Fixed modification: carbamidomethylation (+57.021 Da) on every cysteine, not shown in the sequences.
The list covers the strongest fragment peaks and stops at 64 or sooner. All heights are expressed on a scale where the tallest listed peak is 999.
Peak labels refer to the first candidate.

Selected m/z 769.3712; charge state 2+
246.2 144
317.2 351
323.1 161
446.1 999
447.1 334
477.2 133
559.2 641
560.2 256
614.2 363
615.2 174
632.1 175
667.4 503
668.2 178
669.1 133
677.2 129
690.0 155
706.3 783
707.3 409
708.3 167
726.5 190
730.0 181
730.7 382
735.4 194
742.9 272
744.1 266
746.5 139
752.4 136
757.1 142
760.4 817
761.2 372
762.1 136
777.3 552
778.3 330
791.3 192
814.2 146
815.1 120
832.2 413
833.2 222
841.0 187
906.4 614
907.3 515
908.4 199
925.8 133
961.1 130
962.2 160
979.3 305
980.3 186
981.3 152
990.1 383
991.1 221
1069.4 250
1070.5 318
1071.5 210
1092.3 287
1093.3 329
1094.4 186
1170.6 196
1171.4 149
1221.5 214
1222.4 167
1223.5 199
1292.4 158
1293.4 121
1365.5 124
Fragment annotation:
246.2  y2
317.2  y3
446.1  y4
559.2  y5
706.3  y6
777.3  y7
906.4  y8
1069.4  y9
1170.6  y10
667.4  y11^2+
632.1  b5
832.2  b7
979.3  b8
1092.3  b9
1221.5  b10
1292.4  b11
614.2  b5-H2O
814.2  b7-H2O
760.4  precursor-H2O^2+
447.1  y4 isotope
560.2  y5 isotope
615.2  b5-H2O isotope
707.3  y6 isotope
778.3  y7 isotope
833.2  b7 isotope
980.3  b8 isotope
1171.4  y10 isotope
1222.4  b10 isotope
1293.4  b11 isotope
Plausible peptides: {"GFYTYEAFIEAAR": "99%"}
Intensity explained: 59%
Cleavages seen: 10 of 12
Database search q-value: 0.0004
Measured neutral mass: 1536.728 Da
Order not fixed by the main ion series: G1-F2, A12-R13

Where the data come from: Cleavage enzyme: trypsin. Note that fragmentation was by CID. Expect fragment mass errors of up to 0.5 m/z.